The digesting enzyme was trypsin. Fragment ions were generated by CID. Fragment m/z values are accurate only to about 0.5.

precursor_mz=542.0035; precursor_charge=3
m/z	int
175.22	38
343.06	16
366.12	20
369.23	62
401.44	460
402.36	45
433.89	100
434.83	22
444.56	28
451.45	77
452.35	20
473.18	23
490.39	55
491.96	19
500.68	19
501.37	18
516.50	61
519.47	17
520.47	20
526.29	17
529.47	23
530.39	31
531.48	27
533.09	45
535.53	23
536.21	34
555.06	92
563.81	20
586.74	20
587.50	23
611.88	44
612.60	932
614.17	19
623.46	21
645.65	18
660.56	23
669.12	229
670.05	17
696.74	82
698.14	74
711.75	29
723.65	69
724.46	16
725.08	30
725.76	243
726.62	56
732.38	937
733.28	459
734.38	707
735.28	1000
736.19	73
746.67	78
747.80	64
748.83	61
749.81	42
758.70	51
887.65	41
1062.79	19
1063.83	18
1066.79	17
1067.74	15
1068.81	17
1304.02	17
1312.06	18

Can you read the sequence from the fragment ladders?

Taking the precursor at m/z 542.0035 with its charge of 3+, we get a neutral mass of 1622.989 Da.

In the y series, reading runs from the C-terminus and begins at water plus a proton (19.018):
y1 175.22: +156.20 = R
y3 401.44: +226.22 = tentatively E + P, or L/I + L/I, order unknown
y4 516.50: +115.06 = D
y6 758.70: +242.20 = tentatively E + L/I, or N + Q, order unknown
y7 887.65: +128.95 = E
From the last y ion up to MH+: 736.35 = K(+304.21) with the terminal +304.21

Combined: [+304.2071]-K[+304.2071]E<242.20>D<226.22>R. These steps give only the mass of each gap.

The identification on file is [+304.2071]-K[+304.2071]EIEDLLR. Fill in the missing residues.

- IE: calculated 242.127, observed 242.20
- LL: calculated 226.168, observed 226.22
The peptide's calculated mass is 1622.985 Da.

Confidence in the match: 0.99
Assigned peaks:
y1+	175.22
y3+	401.44
y4+	516.50
y6+	758.70
y7+	887.65
y7++	444.56
b2++	433.89
b4++	555.06
b5++	612.60
b6++	669.12
b7++	725.76
p-H2O+++	536.21
y3+ 13C	402.36